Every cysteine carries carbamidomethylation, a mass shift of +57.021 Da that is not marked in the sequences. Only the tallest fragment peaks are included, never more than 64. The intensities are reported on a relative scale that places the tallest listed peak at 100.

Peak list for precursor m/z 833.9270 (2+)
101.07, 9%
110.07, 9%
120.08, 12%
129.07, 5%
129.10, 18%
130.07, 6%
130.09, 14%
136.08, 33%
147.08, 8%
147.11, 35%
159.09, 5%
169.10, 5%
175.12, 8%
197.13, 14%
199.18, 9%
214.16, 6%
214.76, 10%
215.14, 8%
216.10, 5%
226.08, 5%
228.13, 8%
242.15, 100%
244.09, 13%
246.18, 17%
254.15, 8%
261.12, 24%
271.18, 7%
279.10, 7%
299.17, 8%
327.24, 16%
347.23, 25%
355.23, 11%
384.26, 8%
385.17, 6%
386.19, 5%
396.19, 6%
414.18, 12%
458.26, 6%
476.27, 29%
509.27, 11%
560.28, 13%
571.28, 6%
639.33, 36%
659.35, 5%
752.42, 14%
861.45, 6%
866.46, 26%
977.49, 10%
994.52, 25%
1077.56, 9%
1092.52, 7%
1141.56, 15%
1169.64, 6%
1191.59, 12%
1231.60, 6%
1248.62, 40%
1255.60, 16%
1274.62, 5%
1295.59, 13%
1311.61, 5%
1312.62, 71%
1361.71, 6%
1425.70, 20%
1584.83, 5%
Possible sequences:
1. AGLLGNM[+15.9949]QNLYETVK (more likely than not)
2. AGILGNM[+15.9949]QNLYETVK (less likely)
Leucine and isoleucine cannot be told apart here.
Fragment matches, assuming the first: 242.15 [b3] | 1312.62 [y11] | 1248.62 [y11-CH4SO] | 639.33 [y5] | 147.11 [y1] | 136.08 [Imm-Y] | 476.27 [y4] | 866.46 [y7] | 994.52 [y8] | 347.23 [y3] | 1425.70 [y12] | 129.10 [y1-H2O] | 246.18 [y2] | 327.24 [a4] | 1255.60 [y10] | 1141.56 [y9] | 752.42 [y6] | 130.09 [y1-NH3] | 1295.59 [y11-NH3] | 1191.59 [b11] | 509.27 [b6-NH3] | 355.23 [b4] | 977.49 [y8-NH3] | 1077.56 [y9-CH4SO] | 101.07 [a2] | 228.13 [internal NL] | 1361.71 [y12-CH4SO] | 458.26 [y4-H2O] | 214.16 [a3] | 571.28 [y9++] | 129.07 [b2]

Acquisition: Sample origin: Nicotiana benthamiana. Sample conditions: material: leaf; extract: streptavidin-enriched biotinylated proteins; treatment: biotin labelling; method: Q Exactive HF, top7; pooled peak list. Digestion protease: trypsin. The peak lists were processed by MaxQuant, which moves fragments of known charge to their 1+ m/z.